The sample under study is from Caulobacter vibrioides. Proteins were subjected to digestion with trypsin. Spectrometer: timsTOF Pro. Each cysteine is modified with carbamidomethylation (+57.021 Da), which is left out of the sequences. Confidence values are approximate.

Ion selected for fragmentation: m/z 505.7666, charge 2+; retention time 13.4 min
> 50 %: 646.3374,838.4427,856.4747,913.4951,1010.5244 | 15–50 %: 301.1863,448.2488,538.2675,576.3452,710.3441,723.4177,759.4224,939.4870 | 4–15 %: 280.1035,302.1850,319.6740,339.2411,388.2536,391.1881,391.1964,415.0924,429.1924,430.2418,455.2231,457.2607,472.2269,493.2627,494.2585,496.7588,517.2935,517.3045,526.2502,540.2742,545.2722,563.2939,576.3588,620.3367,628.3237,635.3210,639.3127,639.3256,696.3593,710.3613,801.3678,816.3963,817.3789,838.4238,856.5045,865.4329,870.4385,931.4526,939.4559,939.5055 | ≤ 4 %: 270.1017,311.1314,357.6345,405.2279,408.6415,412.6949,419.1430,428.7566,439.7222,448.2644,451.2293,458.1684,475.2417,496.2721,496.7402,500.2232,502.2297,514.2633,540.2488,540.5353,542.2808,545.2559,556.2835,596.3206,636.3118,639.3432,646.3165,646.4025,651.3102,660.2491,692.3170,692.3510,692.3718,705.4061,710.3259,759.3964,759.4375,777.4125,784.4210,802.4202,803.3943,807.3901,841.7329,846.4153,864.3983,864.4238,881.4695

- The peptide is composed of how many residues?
  Length: 9 residues.

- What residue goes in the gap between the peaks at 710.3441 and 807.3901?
  They sit 97.0460 apart, and that matches proline (P) (residue mass 97.0528).

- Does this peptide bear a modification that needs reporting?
  No, nothing to report.

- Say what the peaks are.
  y3 at 301.1863 | y4 at 448.2488 | y5 at 576.3452 | y6 at 723.4177 | y7 at 838.4427 | y8 at 939.4870 | b6 at 710.3441 | b7 at 807.3901 | b8 at 864.4238 | y4-H2O at 430.2418 | b3-H2O at 270.1017 | b5-H2O at 545.2722 | b6-H2O at 692.3510 | b8-H2O at 846.4153 | prec-H2O 2+ at 496.7588 | prec at 1010.5244 | int. DFK at 391.1964

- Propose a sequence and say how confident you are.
  ATDFKFPGK, 0.99

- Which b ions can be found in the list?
  b6, b7 and b8.

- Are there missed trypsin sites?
  Missed after K5; count 1.